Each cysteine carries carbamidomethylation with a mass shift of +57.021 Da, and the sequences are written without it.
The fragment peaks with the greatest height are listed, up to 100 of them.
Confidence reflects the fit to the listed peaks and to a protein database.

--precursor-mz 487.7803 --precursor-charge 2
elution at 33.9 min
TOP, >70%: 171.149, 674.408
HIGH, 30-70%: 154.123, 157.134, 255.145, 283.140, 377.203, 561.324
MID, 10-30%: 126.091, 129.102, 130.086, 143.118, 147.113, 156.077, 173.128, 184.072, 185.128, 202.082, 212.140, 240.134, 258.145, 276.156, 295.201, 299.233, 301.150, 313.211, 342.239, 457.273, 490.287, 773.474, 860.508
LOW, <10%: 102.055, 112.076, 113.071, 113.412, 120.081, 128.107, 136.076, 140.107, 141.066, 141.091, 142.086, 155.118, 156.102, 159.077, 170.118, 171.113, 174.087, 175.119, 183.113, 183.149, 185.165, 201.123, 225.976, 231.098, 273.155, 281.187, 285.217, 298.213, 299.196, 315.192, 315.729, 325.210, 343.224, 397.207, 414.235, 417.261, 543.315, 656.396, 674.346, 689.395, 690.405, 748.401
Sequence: (carb)-GTVLALTEK
Confidence: 85%
Modified residues: carbamylation on the N-terminus | Elemental formula: C42H75N11O15 | Explained intensity: 51% | Cleavages seen: 7 of 8 | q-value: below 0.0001 | Protein's organism: Mus musculus | Precursor neutral mass: 973.546 Da | Order not shown by the fragments: G1-T2
Identified fragments: immonium E 102.055; y1-H2O 129.102; y1-NH3 130.086; y1 147.113; internal LA-CO 157.134; internal TV-CO 173.128; a2 174.087; internal TV-H2O 183.113; b2-H2O 184.072; internal LA 185.128; internal TV 201.123; b2 202.082; internal TE 231.098; y2-H2O 258.145; a3 273.155; y2 276.156; b3-H2O 283.140; internal LAL 298.213; b3 301.150; y3 377.203; b4 414.235; y4 490.287; y5-H2O 543.315; y5 561.324; y6-H2O 656.396; y6 674.408; y7 773.474

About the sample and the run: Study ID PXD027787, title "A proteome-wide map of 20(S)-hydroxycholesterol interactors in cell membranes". Material from Mus musculus was analysed. Recorded for this sample: strain: NIH3T3; material: cell lysate; extract: biotinylated 20(S)-hydroxycholesterol probe pulldown. The peptides come from proteins digested with trypsin. MS/MS fragmentation: HCD.